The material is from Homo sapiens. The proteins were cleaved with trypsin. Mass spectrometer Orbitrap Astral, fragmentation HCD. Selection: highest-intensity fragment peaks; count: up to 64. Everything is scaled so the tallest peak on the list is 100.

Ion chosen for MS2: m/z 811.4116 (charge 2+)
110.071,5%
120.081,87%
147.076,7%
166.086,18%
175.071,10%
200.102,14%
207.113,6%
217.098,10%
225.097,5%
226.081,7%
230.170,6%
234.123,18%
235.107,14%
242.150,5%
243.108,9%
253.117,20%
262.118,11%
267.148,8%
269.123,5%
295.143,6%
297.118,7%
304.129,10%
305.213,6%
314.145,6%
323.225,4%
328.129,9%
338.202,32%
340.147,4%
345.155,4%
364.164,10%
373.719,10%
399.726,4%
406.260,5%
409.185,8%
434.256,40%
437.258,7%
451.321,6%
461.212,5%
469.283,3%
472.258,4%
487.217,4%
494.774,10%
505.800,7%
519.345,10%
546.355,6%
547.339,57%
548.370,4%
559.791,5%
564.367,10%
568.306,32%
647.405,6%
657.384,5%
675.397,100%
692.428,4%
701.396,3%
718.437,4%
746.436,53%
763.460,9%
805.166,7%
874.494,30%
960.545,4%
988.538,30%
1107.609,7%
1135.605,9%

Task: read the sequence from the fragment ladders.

The neutral mass calculated from the precursor m/z 811.4116 and charge 2+ is 1620.809 Da.

We read the y series from the C-terminus, starting from water plus a proton (19.018):
y1 166.086: +147.068 = F
y2 253.117: +87.031 = S
y3 340.147: +87.030 = S
y4 487.217: +147.070 = F
Gap between the last y ion and the whole peptide (MH+): 1134.60 = an unassigned stretch

b-ion ladder, read starting at the N-terminus, from a single proton (1.007):
b1 434.256: +433.249 = E with the terminal +304.21
b2 547.339: +113.083 = L/I
b3 675.397: +128.058 = Q
b4 746.436: +71.039 = A
b5 874.494: +128.058 = Q
b6 988.538: +114.044 = N
b7 1135.605: +147.067 = F

The spectrum is assigned to [TMTpro]-EIQAQNFFSSF, calculated mass 1620.811 Da. Caveat: nothing in these steps tells L from I.

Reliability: 99%
Interpreted peaks: 120.081 (immonium F), 147.076 (internal-SS-CO), 166.086 (y1), 175.071 (internal-SS), 200.102 (internal-QA), 234.123 (internal-NF-CO), 235.107 (y2-H2O), 242.150 (internal-IQ), 243.108 (internal-QN), 253.117 (y2), 262.118 (internal-NF), 267.148 (internal-FF-CO), 295.143 (internal-FF), 305.213 (tag ion), 314.145 (internal-AQN), 340.147 (y3), 406.260 (a1), 409.185 (internal-NFF), 434.256 (b1), 461.212 (internal-AQNF), 487.217 (y4), 519.345 (a2), 547.339 (b2), 647.405 (a3), 657.384 (b3-H2O), 675.397 (b3), 718.437 (a4), 746.436 (b4), 874.494 (b5), 960.545 (a6), 988.538 (b6), 1107.609 (a7), 1135.605 (b7)